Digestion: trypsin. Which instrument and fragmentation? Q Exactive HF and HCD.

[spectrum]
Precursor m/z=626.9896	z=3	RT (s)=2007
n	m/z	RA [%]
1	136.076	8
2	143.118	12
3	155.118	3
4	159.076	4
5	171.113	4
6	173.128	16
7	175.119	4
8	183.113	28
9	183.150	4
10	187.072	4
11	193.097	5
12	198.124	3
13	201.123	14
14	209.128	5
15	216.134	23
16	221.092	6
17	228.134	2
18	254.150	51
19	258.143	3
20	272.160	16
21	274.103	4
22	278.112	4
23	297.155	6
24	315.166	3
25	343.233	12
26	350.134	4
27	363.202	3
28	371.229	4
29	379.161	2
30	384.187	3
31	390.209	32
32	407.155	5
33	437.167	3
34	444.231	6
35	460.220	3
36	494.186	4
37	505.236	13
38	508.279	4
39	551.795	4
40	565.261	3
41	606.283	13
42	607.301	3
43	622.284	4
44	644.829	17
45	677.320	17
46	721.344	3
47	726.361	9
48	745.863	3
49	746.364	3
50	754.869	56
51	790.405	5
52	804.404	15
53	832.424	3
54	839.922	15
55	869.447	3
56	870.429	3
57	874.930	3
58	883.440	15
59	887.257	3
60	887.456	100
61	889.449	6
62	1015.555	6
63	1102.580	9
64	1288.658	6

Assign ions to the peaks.
887.456 (y8) | 754.869 (y14(2+)) | 254.150 (b3-H2O) | 390.209 (y3) | 183.113 (b2-H2O) | 216.134 (internal SK) | 677.320 (y6) | 644.829 (y12(2+)) | 272.160 (b3) | 173.128 (a2) | 804.404 (y15(2+)) | 883.440 (y17(2+)) | 839.922 (y16(2+)) | 201.123 (b2) | 505.236 (y4) | 606.283 (y5) | 143.118 (internal AV-CO) | 343.233 (a4) | 726.361 (y13(2+)) | 1102.580 (y10) | 136.076 (immonium Y) | 444.231 (y8(2+)) | 1288.658 (y12) | 221.092 (internal GY) | 1015.555 (y9) | 407.155 (internal GYGE) | 193.097 (internal GY-CO) | 790.405 (y7) | 551.795 (y10(2+)) | 508.279 (y9(2+)) | 278.112 (internal GYG) | 171.113 (internal AV) | 159.076 (internal SA) | 274.103 (internal GES) | 187.072 (internal GE) | 371.229 (b4) | 350.134 (internal YGE) | 175.119 (y1) | 258.143 (internal SAV) | 746.364 (y14-NH3(2+)) | 198.124 (internal SK-H2O) | 869.447 (y8-H2O) | 315.166 (internal SAVG) | 745.863 (y14-H2O(2+)) | 874.930 (y17-NH3(2+)) | 437.167 (internal YGES) | 870.429 (y8-NH3) | 228.134 (internal AVG)

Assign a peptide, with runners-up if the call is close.
LSAVGYGESKPIATN(+0.98)NTR (prob. 98%)

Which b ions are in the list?
b2, b3 and b4.

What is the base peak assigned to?
The identity of the m/z 887.456 peak is y8: the last 8 residues (PIATNNTR), charge 1+.